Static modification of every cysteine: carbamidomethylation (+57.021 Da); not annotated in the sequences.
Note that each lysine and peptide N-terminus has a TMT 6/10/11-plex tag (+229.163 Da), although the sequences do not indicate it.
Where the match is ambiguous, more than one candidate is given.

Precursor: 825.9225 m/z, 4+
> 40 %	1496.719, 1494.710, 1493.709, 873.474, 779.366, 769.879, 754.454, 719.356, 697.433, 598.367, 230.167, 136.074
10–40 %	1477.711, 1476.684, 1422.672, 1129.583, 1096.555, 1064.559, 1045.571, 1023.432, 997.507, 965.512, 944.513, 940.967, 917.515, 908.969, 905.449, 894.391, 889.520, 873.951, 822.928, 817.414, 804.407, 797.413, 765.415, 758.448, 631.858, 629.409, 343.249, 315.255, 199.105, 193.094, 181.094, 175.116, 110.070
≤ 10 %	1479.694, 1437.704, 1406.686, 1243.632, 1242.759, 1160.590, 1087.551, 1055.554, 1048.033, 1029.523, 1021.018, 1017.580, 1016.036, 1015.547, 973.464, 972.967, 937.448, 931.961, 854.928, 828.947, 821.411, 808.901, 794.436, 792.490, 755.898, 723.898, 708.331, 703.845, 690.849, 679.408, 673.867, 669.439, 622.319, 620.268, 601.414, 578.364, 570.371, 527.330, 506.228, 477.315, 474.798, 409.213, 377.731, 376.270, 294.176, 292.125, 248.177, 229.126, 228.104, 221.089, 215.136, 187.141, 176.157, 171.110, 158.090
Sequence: IPSAVGYQPTLATDM(+15.99)GTM(+15.99)QERITTTK
Reliability: almost certain, 99%
Molecular formula: C136[13C]8H240N34[15N]2O47S2 | Theoretical neutral mass: 3299.7147 Da | Error: -16.3 ppm | Backbone bonds with an ion: 16 of 25 | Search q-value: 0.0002 | Protein's organism: Mus musculus | Stretches of unproven order: P2-S3, P9-L11, T13-M15, G16-E20
Peaks accounted for: immonium Y at 136.074 | tag ion at 230.167 | a1+ at 315.255 | b1+ at 343.249 | y1+ at 376.270 | y6++ at 474.798 | y2+ at 477.315 | b3+ at 527.330 | a4+ at 570.371 | y3+ at 578.364 | b4+ at 598.367 | a5+ at 669.439 | y4+ at 679.408 | b5+ at 697.433 | y11-CH4SO++ at 723.898 | b6+ at 754.454 | y11++ at 755.898 | y5+ at 792.490 | a7+ at 889.520 | y14-CH4SO++ at 905.449 | b7+ at 917.515 | y14++ at 937.448 | y15-CH4SO++ at 940.967 | y15++ at 972.967 | y15++ M+1 at 973.464 | a8+ at 1017.580 | b8+ at 1045.571 | y24-NH3++ at 1422.672

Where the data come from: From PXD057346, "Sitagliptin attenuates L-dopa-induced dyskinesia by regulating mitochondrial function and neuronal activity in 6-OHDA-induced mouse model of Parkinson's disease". Source species: Mus musculus. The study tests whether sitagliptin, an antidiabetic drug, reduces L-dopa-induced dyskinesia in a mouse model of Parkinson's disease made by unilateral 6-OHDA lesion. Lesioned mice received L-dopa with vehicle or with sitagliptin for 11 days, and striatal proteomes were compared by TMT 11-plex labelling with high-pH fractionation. Sample conditions: run type: fraction series; material: striatum; mixed conditions: vehicle + L-dopa and sitagliptin + L-dopa; fraction: fraction 11. Digestion of the proteins employed trypsin. The mass spectrometer used was Orbitrap Exploris 240, with HCD as the fragmentation method.